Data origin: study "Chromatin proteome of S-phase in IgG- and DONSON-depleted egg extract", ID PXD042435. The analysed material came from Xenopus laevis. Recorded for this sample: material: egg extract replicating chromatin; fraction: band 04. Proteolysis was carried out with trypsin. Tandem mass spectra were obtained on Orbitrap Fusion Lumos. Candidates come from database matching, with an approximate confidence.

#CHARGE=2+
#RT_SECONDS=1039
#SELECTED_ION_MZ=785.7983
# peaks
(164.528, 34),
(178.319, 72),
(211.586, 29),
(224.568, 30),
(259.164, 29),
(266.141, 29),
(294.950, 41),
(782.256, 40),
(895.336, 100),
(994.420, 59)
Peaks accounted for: y6 = 782.256, y7 = 895.336, y8 = 994.420
Potential peptides:
* GDGESMVLC[Carbamidomethyl]DGC[Carbamidomethyl]DR: 0.60
* something else: 0.40